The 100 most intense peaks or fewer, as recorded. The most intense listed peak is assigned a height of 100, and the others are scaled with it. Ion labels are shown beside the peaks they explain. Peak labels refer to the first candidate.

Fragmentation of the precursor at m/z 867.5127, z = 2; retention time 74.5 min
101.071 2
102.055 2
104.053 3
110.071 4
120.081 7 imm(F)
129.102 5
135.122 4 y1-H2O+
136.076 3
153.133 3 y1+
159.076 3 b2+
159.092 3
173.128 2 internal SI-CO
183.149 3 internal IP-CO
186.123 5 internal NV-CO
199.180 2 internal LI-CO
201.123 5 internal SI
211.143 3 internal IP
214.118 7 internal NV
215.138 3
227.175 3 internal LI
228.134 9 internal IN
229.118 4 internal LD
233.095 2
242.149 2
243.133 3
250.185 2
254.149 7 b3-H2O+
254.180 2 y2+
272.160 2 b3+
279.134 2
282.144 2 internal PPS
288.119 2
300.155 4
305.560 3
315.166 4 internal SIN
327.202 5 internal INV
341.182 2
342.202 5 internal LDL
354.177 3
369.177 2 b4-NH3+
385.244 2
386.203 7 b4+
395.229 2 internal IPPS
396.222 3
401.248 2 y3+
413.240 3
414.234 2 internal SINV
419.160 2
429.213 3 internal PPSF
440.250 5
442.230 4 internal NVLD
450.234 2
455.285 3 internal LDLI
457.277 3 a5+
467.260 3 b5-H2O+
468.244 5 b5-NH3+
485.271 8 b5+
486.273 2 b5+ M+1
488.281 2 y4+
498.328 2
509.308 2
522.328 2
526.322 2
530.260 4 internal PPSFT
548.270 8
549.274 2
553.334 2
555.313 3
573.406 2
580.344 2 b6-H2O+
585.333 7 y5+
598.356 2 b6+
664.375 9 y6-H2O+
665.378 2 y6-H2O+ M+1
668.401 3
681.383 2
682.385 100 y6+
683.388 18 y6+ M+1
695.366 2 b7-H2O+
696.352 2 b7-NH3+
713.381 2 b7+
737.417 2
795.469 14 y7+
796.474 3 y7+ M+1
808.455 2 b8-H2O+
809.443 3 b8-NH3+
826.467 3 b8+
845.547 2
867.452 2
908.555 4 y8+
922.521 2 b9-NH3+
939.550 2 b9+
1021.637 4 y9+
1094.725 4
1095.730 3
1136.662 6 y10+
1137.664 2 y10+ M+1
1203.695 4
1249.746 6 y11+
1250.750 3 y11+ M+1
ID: ASINVLDLIIPPSFTK(+6.02) (99%)
Molecular formula: C75[13C]6H134N18O23
Calculated mass: 1733.0071 Da
Mass error: +2.2 ppm
Protein's organism: Mus musculus

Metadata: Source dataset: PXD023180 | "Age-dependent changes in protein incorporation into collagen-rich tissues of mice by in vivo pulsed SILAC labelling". The sample was prepared from Mus musculus. Experimental condition: treatment: pulsed SILAC heavy lysine diet. The protease used was trypsin. Fragmented by HCD.